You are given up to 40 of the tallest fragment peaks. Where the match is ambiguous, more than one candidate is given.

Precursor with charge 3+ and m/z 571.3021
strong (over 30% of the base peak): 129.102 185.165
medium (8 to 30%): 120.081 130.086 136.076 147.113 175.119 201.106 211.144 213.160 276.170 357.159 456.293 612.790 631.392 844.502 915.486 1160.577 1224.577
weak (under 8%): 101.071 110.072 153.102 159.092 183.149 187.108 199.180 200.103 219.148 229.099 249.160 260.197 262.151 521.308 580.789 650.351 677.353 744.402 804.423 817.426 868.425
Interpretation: IVFKPMQAM(+15.99)EFNIK, fairly high, 95%
Monoisotopic mass: 1710.8837 Da
Mass error: +0.4 ppm
Bonds covered: 7 of 13
Observed mass: 1710.884 Da
Matched peaks:
mz,ion
101.071,imm Q
120.081,imm F
129.102,y1-18
130.086,y1-17
147.113,y1
185.165,a2
213.160,b2
260.197,y2
357.159,int(PMQ)
521.308,y4
580.789,y10-64(2+)
612.790,y10(2+)
650.351,y5
804.423,y7-64
868.425,y7
1160.577,y10-64
1224.577,y10

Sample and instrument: The sample was taken from Drosophila melanogaster. Digestion: trypsin. Peptides were fragmented with HCD and the spectra were recorded on Q Exactive.